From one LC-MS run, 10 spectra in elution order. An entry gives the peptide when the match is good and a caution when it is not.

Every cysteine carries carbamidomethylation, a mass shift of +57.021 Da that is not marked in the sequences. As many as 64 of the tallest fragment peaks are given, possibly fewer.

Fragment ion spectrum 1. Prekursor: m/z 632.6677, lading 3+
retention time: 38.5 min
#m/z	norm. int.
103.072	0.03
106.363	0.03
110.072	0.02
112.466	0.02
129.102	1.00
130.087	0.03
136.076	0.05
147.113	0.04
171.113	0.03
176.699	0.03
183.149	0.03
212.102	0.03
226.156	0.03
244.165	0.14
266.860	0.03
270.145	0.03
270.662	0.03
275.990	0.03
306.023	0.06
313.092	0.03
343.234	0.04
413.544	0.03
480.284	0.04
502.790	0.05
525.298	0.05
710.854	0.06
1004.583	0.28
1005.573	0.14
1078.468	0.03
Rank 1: KKMSYM(ox)IAFINEYLK isolated at M+1 (prob. 30%) / IKYAPISGGDHAEVDVPK (prob. 20%) / KKM(ox)SYMIAFINEYLK isolated at M+1 (prob. 10%)
Measured neutral mass: 1894.981 Da (M+1 peak)
Ions assigned (top candidate): 129.10 is b(2)(2+), 130.09 is y(1)-NH3, 136.08 is immonium Y, 147.11 is y(1), 710.85 is y(11)(2+)

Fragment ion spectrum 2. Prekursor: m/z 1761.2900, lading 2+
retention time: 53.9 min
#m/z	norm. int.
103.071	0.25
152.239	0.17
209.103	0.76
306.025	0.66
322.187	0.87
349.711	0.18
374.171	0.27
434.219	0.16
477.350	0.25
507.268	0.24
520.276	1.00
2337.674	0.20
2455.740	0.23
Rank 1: AHIANPSGASTECFVTDNADGTYQVEYTPFEK isolated at M+2 (prob. 50%) / AHIANPSGASTECFVTDN(deam)ADGTYQVEYTPFEK isolated at M+1 (prob. 10%)
The 1 Da shift has two readings: isotope or deamidation.
Measured neutral mass: 3520.565 Da (M+2 peak)
Ions assigned (top candidate): 209.10 is b(2), 322.19 is b(3), 374.17 is int. PFE, 507.27 is b(5), 520.28 is y(4)

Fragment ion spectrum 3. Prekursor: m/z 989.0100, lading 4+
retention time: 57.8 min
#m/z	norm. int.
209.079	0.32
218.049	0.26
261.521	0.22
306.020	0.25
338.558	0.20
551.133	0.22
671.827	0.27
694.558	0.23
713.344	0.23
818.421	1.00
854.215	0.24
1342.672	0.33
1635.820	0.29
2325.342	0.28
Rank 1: SPQESALLFIPVHSPSTEGPQLPPVPAATQEKSPEER isolated at M+2 (prob. 55%)
Measured neutral mass: 3952.011 Da (M+2 peak)
Ions assigned: 671.83 is y(12)(2+), 713.34 is b(7), 818.42 is y(15)(2+), 1342.67 is y(12), 1635.82 is y(15)

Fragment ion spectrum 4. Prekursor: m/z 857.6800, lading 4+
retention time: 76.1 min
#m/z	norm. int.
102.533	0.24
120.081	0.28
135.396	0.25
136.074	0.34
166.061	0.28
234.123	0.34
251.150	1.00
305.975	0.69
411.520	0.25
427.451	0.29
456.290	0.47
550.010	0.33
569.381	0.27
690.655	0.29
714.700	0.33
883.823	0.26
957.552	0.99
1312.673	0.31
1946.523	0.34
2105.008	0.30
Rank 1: LHTLEEFSYEFFRAPEKDMVSMAVLPLAR isolated at M+1 (prob. 60%)
Measured neutral mass: 3426.691 Da (M+1 peak)
Ions assigned: 120.08 is immonium F, 136.07 is immonium Y, 251.15 is b(2), 456.29 is y(4), 569.38 is y(5), 957.55 is y(9)

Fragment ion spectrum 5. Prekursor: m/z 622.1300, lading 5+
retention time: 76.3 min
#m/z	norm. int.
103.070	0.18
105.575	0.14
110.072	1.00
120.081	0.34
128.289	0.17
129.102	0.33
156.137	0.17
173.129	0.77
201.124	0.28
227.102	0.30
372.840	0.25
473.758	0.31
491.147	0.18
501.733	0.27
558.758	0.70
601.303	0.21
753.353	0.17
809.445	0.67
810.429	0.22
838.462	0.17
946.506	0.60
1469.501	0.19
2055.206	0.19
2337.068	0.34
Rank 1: LSPETSLHEAHNLFELLNLHSLFVTSR isolated at M+2 (prob. 50%) / LSPETSLHEAHN(deam)LFELLNLHSLFVTSR isolated at M+1 (prob. 10%)
The 1 Da shift has two readings: isotope or deamidation.
Measured neutral mass: 3105.614 Da (M+2 peak)
Ions assigned (top candidate): 110.07 is immonium H, 120.08 is immonium F, 173.13 is a(2), 201.12 is b(2), 227.10 is int. PE, 473.76 is y(8)(2+), 809.45 is y(7), 838.46 is y(14)(2+), 946.51 is y(8)

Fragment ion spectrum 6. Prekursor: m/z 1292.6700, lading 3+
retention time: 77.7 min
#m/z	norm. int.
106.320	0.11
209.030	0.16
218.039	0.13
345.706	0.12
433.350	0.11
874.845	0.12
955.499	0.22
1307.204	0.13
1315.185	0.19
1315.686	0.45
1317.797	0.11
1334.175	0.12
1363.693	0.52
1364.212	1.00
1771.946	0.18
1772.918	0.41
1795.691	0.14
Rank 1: LLTCN(deam)GVYLNPPPGQDHLLPEAEEITMISIQLAAR isolated at M+1 (prob. 20%) / LLTCNGVYLNPPPGQDHLLPEAEEITMISIQLAAR isolated at M+2 (prob. 20%) / LLTCNGVYLNPPPGQDHLLPEAEEITMISIQ(deam)LAAR isolated at M+1 (prob. 10%)
The 1 Da shift has two readings: isotope or deamidation.
Measured neutral mass: 3874.988 Da (M+1 peak)
Ions assigned (top candidate): 1315.19 is y(24)(2+), 1315.69 is y(24)(2+)+i, 1363.69 is y(25)(2+), 1771.95 is y(16)

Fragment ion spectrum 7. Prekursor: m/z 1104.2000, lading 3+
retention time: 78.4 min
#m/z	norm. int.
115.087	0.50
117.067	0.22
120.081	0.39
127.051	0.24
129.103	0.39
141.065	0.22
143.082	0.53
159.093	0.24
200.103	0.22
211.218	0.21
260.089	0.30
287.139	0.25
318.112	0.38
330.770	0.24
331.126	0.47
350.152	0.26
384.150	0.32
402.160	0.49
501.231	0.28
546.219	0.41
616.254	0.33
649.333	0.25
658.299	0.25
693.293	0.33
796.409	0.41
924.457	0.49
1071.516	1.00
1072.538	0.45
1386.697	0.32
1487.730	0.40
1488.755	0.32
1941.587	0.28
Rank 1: AAGSDVDIDMAFILDSAETTTLFQFNEMKK isolated at M+2 (prob. 90%)
Modifications: none | Elemental formula: C145H226N34O50S2 | Taxon: Homo sapiens | Measured neutral mass: 3309.578 Da (M+2 peak)
Ions assigned: 115.09 is a(2), 120.08 is immonium F, 129.10 is y(1)-H2O, 143.08 is b(2), 200.10 is b(3), 260.09 is int. GSD, 287.14 is b(4), 318.11 is int. DMA, 331.13 is int. AGSD, 350.15 is int. MAF, 384.15 is b(5)-H2O, 402.16 is b(5), 501.23 is b(6), 616.25 is b(7), 649.33 is y(5), 796.41 is y(6), 924.46 is y(7), 1071.52 is y(8), 1386.70 is y(11), 1487.73 is y(12)

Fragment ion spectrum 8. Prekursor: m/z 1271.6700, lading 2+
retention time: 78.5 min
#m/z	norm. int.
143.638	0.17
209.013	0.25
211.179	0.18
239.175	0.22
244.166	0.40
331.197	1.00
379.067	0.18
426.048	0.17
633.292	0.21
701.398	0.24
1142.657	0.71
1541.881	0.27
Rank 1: ISSGSQGAQGQALDVAVSALAWLSPK isolated at M+1 (prob. 55%)
Measured neutral mass: 2541.325 Da (M+1 peak)
Ions assigned: 244.17 is y(2), 331.20 is y(3), 701.40 is y(6), 1142.66 is y(11)

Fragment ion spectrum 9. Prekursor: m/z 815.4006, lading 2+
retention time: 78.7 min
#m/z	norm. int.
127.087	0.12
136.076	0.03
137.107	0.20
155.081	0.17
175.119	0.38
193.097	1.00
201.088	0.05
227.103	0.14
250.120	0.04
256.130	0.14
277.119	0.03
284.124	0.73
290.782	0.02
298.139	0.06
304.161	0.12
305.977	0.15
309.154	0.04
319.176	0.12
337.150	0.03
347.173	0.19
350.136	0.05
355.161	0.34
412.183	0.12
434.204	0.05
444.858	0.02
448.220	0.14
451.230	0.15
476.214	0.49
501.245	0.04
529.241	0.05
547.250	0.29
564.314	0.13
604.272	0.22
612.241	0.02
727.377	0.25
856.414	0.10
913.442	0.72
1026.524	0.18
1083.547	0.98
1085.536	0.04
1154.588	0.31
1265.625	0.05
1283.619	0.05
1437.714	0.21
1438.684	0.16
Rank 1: unidentified
Measured neutral mass: 1628.787 Da

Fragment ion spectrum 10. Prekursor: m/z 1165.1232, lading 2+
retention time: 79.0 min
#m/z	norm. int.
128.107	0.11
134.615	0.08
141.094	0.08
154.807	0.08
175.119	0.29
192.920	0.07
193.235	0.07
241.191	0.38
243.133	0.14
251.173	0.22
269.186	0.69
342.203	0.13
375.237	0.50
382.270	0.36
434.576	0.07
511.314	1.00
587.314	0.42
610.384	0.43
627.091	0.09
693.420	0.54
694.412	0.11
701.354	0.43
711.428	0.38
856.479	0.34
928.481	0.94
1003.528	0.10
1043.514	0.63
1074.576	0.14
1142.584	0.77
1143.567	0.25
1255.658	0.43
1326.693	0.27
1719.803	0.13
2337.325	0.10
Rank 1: (ac)-LLLEVTYEAIVDGGINPDSLR (prob. 90%)
Modifications: acetylation on the N-terminus | Elemental formula: C104H169N25O35 | Precursor error: +4.5 ppm | Taxon: Homo sapiens | Measured neutral mass: 2328.232 Da
Ions assigned: 128.11 is a(1), 175.12 is y(1), 241.19 is a(2), 243.13 is int. LE, 251.17 is b(2)-H2O, 269.19 is b(2), 342.20 is int. LEV, 375.24 is y(3), 382.27 is b(3), 511.31 is b(4), 587.31 is y(5), 610.38 is b(5), 693.42 is b(6)-H2O, 701.35 is y(6), 711.43 is b(6), 856.48 is b(7)-H2O, 928.48 is y(9), 1003.53 is b(8), 1043.51 is y(10), 1074.58 is b(9), 1142.58 is y(11), 1255.66 is y(12), 1326.69 is y(13)

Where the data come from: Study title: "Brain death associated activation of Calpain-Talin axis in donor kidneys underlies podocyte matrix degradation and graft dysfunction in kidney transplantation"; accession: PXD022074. The biological material was derived from Homo sapiens. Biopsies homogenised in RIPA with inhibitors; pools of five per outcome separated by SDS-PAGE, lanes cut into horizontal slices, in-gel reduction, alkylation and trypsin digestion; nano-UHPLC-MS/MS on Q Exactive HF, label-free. Sample details: run type: fraction series; material: kidney cortex biopsy, pooled; fraction: gel slice 04. Protein cleavage by trypsin. Instrument used: Q Exactive HF.